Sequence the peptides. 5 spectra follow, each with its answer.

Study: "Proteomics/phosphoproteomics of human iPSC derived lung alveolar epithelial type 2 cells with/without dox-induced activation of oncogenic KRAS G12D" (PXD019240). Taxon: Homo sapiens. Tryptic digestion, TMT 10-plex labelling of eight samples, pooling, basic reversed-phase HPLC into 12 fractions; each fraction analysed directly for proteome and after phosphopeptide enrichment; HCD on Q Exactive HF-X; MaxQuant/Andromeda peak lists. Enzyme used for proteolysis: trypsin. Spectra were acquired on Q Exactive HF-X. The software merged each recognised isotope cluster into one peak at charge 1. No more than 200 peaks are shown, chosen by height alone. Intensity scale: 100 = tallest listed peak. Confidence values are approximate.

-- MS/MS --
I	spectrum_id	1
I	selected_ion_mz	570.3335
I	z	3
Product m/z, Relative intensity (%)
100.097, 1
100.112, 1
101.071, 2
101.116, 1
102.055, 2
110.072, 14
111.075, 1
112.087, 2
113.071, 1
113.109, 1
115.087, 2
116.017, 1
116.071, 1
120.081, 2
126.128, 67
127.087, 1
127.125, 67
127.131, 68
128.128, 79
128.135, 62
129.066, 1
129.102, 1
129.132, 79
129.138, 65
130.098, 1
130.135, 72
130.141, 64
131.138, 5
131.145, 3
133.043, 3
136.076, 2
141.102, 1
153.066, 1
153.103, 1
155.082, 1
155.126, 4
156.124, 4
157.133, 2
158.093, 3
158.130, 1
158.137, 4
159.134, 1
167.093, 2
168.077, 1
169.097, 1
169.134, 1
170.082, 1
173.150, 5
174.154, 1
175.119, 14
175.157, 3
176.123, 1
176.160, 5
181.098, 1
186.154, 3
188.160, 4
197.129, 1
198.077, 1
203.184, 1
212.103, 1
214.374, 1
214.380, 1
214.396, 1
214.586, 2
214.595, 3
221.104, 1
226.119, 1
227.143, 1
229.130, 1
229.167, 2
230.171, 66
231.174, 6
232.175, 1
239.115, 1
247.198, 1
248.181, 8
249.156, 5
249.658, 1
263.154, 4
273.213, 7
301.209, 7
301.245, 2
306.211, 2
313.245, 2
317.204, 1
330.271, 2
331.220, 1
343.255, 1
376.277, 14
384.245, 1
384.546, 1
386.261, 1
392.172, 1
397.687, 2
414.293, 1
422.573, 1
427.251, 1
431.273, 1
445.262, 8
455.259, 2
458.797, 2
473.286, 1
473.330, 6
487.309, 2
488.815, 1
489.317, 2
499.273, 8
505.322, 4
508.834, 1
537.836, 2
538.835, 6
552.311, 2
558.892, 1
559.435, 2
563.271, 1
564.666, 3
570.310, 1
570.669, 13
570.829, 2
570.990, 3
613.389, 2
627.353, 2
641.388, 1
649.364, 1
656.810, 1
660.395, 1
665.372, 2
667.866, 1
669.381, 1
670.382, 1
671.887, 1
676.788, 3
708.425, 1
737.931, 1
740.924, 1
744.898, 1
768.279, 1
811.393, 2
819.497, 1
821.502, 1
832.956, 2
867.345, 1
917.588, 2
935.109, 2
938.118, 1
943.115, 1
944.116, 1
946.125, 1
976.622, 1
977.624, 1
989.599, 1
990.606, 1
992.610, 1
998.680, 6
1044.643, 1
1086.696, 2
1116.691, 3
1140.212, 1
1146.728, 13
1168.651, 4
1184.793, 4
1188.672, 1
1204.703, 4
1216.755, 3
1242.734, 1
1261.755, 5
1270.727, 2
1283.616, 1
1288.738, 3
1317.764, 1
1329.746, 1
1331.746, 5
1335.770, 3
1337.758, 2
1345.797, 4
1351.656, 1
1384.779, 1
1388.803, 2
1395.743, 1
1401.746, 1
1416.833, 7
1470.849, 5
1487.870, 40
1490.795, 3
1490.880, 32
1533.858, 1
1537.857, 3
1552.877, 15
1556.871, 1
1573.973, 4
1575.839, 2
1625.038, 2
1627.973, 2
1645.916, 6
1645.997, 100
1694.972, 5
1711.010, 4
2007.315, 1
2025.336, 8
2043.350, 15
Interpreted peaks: 376.277 = y_1; 505.322 = y_2; 976.622 = y_4; 488.815 = y_4++; 1146.728 = y_6; 1261.755 = y_7; 301.209 = b_1; 563.271 = b_3; 487.309 = y_2-H2O; 384.245 = b_2-CH4SO; 499.273 = b_3-CH4SO; 570.310 = b_4-CH4SO; 669.381 = b_5-CH4SO; 273.213 = a_1; 564.666 = p-NH3+++; 102.055 = imm(E); 230.171 = whole tag; 126.128 = tag reporter; 127.125 = tag reporter; 127.131 = tag reporter; 128.128 = tag reporter; 128.135 = tag reporter; 129.132 = tag reporter; 129.138 = tag reporter; 130.135 = tag reporter; 130.141 = tag reporter; 131.138 = tag reporter; 131.145 = tag reporter; 231.174 = whole tag isotope; 232.175 = whole tag 2nd isotope
First choice: (+229.16)-AM(+15.99)DAVNK(+229.16)EK(+229.16)
Estimated confidence: fairly high
Calculated mass: 1707.9798 Da

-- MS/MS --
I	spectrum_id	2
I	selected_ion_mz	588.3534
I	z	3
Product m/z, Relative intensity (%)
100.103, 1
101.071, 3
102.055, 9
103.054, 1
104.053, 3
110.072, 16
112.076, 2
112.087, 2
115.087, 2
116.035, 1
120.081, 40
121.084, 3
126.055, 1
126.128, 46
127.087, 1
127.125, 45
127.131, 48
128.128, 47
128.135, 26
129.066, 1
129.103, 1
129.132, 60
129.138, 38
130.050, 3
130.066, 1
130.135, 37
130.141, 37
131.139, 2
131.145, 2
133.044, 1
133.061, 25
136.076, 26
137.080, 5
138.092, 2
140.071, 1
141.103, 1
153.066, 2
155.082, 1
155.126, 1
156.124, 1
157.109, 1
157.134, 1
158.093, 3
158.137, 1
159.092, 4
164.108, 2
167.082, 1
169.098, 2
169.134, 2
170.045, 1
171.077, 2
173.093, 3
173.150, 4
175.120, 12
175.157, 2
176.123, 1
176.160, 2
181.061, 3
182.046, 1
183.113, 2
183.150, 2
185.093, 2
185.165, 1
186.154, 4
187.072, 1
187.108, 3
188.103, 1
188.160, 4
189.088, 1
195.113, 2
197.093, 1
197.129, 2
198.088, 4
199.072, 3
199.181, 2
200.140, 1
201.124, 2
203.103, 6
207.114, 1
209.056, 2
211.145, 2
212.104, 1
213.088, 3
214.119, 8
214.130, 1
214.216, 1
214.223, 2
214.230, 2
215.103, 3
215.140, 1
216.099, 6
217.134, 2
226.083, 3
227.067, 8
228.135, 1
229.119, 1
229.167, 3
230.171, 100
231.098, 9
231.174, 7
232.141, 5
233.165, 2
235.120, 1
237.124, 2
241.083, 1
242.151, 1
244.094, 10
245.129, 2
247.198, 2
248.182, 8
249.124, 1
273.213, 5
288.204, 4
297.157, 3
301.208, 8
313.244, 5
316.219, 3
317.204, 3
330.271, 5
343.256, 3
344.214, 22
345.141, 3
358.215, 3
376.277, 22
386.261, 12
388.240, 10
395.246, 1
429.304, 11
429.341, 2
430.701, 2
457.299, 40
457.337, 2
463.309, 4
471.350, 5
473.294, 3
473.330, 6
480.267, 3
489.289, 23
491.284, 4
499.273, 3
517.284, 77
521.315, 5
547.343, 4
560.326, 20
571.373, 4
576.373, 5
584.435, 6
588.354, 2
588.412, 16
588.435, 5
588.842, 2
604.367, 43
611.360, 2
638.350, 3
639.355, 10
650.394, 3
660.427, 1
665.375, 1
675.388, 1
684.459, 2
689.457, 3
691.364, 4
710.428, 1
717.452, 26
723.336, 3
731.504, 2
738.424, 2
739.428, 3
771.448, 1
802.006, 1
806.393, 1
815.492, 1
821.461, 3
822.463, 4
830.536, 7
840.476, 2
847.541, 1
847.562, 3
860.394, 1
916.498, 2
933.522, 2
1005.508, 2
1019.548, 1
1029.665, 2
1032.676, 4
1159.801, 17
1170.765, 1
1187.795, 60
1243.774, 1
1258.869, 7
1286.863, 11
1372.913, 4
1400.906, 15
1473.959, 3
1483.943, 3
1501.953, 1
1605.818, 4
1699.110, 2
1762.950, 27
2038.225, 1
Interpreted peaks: 133.061 = y_1; 933.522 = y_6; 710.428 = y_10++; 344.214 = b_1; 457.299 = b_2; 604.367 = b_3; 717.452 = b_4; 830.536 = b_5; 1187.795 = b_6; 1286.863 = b_7; 1400.906 = b_8; 1501.953 = b_9; 116.035 = y_1-NH3; 244.094 = y_2-H2O; 345.141 = y_3-H2O; 916.498 = y_6-NH3; 1170.765 = b_6-NH3; 1483.943 = b_9-H2O; 316.219 = a_1; 429.304 = a_2; 576.373 = a_3; 689.457 = a_4; 1159.801 = a_6; 1258.869 = a_7; 1372.913 = a_8; 1473.959 = a_9; 588.354 = p+++; 584.435 = int(LIK(+229.16)); 684.459 = int(IK(+229.16)VN); 731.504 = int(FLIK(+229.16)); 102.055 = imm(E); 120.081 = imm(F); 230.171 = whole tag; 126.128 = tag reporter; 127.125 = tag reporter; 127.131 = tag reporter; 128.128 = tag reporter; 128.135 = tag reporter; 129.132 = tag reporter; 129.138 = tag reporter; 130.135 = tag reporter; 130.141 = tag reporter; 131.139 = tag reporter; 131.145 = tag reporter; 121.084 = imm(F) isotope; 231.174 = whole tag isotope
First choice: (+229.16)-NLFLIK(+229.16)VNTEN
Estimated confidence: high
Calculated mass: 1762.0395 Da

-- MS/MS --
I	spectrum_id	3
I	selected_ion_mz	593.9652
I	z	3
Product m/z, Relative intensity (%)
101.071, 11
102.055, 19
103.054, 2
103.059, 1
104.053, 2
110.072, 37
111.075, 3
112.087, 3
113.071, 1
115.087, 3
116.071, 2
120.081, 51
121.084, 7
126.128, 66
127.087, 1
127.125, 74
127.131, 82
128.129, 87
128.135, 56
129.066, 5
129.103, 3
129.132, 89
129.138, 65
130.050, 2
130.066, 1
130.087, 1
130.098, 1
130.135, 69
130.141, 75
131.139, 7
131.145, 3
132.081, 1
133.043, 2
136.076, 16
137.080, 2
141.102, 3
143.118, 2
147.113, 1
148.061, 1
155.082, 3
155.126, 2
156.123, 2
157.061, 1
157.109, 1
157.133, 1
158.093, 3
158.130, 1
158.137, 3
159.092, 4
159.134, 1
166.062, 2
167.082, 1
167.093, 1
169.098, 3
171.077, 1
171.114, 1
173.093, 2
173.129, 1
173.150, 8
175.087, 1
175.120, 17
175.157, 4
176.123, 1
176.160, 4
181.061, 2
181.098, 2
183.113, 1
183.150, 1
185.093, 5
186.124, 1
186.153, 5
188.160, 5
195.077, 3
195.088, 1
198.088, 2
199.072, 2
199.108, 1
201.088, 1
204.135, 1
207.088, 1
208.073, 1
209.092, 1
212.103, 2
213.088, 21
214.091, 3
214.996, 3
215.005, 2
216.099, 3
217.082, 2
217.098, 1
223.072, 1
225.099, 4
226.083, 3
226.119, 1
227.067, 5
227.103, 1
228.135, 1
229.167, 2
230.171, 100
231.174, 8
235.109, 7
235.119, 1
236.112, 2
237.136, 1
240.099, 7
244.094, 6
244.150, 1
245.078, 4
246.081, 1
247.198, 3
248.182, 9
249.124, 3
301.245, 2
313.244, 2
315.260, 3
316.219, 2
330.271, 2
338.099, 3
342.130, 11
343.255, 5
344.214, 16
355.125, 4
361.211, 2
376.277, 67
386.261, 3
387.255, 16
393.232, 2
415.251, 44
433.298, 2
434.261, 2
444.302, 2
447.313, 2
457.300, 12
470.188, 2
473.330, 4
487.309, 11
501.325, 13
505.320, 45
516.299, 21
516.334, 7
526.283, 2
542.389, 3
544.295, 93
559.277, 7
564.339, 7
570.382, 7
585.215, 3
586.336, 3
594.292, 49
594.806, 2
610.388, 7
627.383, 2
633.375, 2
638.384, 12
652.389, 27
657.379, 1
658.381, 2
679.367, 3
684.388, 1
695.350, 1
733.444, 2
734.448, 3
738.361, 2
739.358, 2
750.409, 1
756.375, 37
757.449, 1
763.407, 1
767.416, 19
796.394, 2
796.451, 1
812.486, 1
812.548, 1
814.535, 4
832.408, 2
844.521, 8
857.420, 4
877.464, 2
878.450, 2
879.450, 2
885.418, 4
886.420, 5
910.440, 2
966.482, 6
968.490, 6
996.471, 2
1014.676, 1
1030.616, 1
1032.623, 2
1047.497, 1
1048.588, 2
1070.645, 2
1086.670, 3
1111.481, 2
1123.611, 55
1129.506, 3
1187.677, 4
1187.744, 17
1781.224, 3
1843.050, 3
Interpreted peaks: 376.277 = y_1; 505.320 = y_2; 652.389 = y_3; 767.416 = y_4; 344.214 = b_1; 415.251 = b_2; 544.295 = b_3; 756.375 = b_5; 885.418 = b_6; 487.309 = y_2-H2O; 877.464 = y_5-H2O; 878.450 = y_5-NH3; 526.283 = b_3-H2O; 738.361 = b_5-H2O; 1111.481 = b_8-NH3; 316.219 = a_1; 387.255 = a_2; 516.299 = a_3; 857.420 = a_6; 173.093 = int(AE-CO); 185.093 = int(PD-CO); 199.108 = int(EP-CO); 201.088 = int(AE); 209.092 = int(EP-H2O); 213.088 = int(PD); 216.099 = int(QD-CO); 217.082 = int(DE-CO); 227.067 = int(DE-H2O); 227.103 = int(EP); 244.094 = int(QD); 245.078 = int(DE); 342.130 = int(EPD); 470.188 = int(PDEQ); 585.215 = int(PDEQD); 101.071 = imm(Q); 102.055 = imm(E); 120.081 = imm(F); 230.171 = whole tag; 126.128 = tag reporter; 127.125 = tag reporter; 127.131 = tag reporter; 128.129 = tag reporter; 128.135 = tag reporter; 129.132 = tag reporter; 129.138 = tag reporter; 130.135 = tag reporter; 130.141 = tag reporter; 131.139 = tag reporter; 131.145 = tag reporter; 103.059 = imm(E) isotope; 121.084 = imm(F) isotope; 214.091 = int(PD) isotope; 231.174 = whole tag isotope; 246.081 = int(DE) isotope
First choice: (+229.16)-NAEPDEQDFEK(+229.16)
Estimated confidence: high
Calculated mass: 1778.8729 Da

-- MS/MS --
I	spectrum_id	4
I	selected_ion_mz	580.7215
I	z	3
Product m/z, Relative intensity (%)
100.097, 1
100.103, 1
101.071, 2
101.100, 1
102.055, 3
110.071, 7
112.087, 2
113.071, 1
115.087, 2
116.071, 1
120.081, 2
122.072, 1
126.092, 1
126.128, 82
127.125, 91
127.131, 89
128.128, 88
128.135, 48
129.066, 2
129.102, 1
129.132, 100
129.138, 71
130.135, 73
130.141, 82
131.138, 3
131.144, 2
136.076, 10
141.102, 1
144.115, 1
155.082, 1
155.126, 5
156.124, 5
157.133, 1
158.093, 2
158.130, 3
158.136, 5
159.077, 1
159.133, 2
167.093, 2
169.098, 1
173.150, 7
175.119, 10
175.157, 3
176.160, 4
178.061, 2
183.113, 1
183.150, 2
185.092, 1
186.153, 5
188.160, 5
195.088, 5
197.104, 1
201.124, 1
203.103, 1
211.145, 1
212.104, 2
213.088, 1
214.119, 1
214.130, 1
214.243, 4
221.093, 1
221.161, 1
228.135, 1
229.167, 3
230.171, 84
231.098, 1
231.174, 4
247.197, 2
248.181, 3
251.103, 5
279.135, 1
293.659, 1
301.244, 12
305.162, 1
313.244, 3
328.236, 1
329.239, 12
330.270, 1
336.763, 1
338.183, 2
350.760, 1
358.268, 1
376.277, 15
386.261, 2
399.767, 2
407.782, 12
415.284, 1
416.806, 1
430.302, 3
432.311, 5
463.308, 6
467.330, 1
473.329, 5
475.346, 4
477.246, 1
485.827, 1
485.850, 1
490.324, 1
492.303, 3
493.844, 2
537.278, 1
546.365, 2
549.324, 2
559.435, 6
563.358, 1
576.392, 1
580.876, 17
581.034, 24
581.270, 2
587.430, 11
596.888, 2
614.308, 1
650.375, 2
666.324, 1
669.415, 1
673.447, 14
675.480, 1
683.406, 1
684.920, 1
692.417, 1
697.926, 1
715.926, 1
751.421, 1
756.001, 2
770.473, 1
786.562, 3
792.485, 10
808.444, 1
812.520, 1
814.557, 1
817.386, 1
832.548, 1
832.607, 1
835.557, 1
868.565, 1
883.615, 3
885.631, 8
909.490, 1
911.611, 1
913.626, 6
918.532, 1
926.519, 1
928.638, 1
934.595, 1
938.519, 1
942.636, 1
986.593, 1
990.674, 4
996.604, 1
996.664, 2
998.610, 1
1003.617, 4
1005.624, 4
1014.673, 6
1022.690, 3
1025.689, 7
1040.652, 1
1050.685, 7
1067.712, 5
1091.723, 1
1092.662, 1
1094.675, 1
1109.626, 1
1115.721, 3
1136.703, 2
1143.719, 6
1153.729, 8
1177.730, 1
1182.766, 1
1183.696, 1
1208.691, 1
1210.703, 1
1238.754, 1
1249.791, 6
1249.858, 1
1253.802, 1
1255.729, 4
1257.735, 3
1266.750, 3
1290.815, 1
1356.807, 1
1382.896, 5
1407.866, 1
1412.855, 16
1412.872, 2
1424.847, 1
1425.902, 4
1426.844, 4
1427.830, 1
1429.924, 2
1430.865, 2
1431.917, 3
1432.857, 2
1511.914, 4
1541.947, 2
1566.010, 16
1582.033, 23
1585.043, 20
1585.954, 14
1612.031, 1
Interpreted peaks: 376.277 = y_1; 463.308 = y_2; 576.392 = y_3; 673.447 = y_4; 942.636 = y_6; 1153.729 = y_8; 587.430 = b_1; 399.767 = b_3++; 911.611 = b_4; 1067.712 = b_5; 358.268 = y_1-H2O; 812.520 = y_5-NH3; 1136.703 = y_8-NH3; 1050.685 = b_5-NH3; 559.435 = a_1; 883.615 = a_4; 112.087 = imm(R-NH3); 230.171 = whole tag; 126.128 = tag reporter; 127.125 = tag reporter; 127.131 = tag reporter; 128.128 = tag reporter; 128.135 = tag reporter; 129.132 = tag reporter; 129.138 = tag reporter; 130.135 = tag reporter; 130.141 = tag reporter; 131.138 = tag reporter; 131.144 = tag reporter; 231.174 = whole tag isotope
First choice: (+229.16)-K(+229.16)PNLRPISK(+229.16)
Estimated confidence: fairly high
Calculated mass: 1739.1390 Da

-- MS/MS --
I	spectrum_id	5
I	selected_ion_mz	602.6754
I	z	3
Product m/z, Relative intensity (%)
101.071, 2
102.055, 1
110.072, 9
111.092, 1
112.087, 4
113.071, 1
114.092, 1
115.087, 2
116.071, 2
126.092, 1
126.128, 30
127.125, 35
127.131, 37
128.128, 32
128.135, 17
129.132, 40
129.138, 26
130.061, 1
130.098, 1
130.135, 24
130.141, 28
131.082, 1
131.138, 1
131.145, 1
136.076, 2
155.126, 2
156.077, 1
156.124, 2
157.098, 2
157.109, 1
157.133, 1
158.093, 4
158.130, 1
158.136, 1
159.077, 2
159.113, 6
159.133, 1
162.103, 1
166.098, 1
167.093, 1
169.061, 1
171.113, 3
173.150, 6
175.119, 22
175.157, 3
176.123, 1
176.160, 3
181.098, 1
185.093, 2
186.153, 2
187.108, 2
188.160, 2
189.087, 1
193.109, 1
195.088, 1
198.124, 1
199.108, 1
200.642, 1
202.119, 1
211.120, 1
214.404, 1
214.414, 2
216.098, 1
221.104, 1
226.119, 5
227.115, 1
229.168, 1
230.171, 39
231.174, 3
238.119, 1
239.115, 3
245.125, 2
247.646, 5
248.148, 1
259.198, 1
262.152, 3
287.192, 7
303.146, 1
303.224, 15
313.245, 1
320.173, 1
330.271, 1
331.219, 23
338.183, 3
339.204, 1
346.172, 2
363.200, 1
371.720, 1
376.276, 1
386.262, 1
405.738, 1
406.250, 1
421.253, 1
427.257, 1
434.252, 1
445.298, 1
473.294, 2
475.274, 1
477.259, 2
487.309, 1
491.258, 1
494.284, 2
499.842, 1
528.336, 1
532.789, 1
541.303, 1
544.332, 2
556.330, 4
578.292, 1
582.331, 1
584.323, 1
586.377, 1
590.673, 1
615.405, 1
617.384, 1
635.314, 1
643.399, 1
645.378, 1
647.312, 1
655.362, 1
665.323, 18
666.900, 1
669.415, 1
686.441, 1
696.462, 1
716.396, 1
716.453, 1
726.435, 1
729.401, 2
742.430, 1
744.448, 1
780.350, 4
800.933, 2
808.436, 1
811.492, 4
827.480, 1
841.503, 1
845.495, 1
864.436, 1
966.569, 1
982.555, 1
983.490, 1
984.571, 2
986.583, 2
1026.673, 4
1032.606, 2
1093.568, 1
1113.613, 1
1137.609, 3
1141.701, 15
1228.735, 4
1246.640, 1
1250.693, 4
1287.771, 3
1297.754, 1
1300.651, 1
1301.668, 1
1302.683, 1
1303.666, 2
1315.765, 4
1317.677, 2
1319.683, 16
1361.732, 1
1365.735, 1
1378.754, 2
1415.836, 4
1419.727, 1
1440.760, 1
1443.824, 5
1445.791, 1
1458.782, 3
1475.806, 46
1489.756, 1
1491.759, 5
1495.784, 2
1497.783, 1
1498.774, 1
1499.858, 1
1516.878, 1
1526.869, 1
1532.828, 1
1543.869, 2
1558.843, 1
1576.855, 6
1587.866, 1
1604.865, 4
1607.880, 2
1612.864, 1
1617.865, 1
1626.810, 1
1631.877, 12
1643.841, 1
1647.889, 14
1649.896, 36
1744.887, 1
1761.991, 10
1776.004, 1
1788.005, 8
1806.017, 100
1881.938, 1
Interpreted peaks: 175.119 = y_1; 262.152 = y_2; 363.200 = y_3; 491.258 = y_4; 578.292 = y_5; 665.323 = y_6; 780.350 = y_7; 1137.609 = y_8; 1250.693 = y_9; 1378.754 = y_10; 1475.806 = y_11; 331.219 = b_1; 556.330 = b_3; 669.415 = b_4; 1026.673 = b_5; 1141.701 = b_6; 1228.735 = b_7; 1315.765 = b_8; 1443.824 = b_9; 157.109 = y_1-H2O; 158.093 = y_1-NH3; 245.125 = y_2-NH3; 346.172 = y_3-NH3; 647.312 = y_6-H2O; 1361.732 = y_10-NH3; 1458.782 = y_11-NH3; 729.401 = y_11-H2O++; 1297.754 = b_8-H2O; 1526.869 = b_10-H2O; 303.224 = a_1; 528.336 = a_3; 1287.771 = a_8; 1415.836 = a_9; 1806.017 = p; 339.204 = int(PQL); 586.377 = int(LK(+229.16)D); 696.462 = int(PQLK(+229.16)); 811.492 = int(PQLK(+229.16)D); 101.071 = imm(Q); 112.087 = imm(R-NH3); 230.171 = whole tag; 126.128 = tag reporter; 127.125 = tag reporter; 127.131 = tag reporter; 128.128 = tag reporter; 128.135 = tag reporter; 129.132 = tag reporter; 129.138 = tag reporter; 130.135 = tag reporter; 130.141 = tag reporter; 131.138 = tag reporter; 131.145 = tag reporter; 176.123 = y_1 isotope; 231.174 = whole tag isotope
First choice: (+229.16)-TPQLK(+229.16)DSSQTSR
Estimated confidence: high
Calculated mass: 1805.0049 Da